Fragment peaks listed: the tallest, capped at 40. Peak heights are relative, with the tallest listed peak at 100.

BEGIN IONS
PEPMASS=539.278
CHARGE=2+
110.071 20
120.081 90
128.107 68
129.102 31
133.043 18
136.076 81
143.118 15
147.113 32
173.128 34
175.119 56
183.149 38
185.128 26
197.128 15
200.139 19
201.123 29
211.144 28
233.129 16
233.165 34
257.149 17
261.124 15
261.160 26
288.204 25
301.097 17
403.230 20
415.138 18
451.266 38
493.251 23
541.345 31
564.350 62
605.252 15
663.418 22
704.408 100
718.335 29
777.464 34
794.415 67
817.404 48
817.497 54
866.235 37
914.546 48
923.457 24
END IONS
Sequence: (+26.02)-C(+57.02)NNVLYLR [0.90]
Monoisotopic mass: 1076.5437 Da
Explained intensity: 26%
Cleavages seen: 6 of 7
Residues whose order the peaks leave open: C1-N2
Ion assignments: 133.043 [immonium C(cam)]; 136.076 [immonium Y]; 175.119 [y1]; 288.204 [y2]; 301.097 [b2]; 415.138 [b3]; 451.266 [y3]; 564.350 [y4]; 663.418 [y5]; 777.464 [y6]

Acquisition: Organism(s): Nicotiana benthamiana. Sample details: material: leaf nuclear fractions and isolated Cajal bodies; extract: fluorescence-activated sorted nuclei and particles, crosslink reversed; method: label-free, Orbitrap Exploris 480, top20 HCD; pooled peak list. Proteins were digested with trypsin. Peaks come from MaxQuant's processed lists, in which most multiply charged fragments are given as 1+.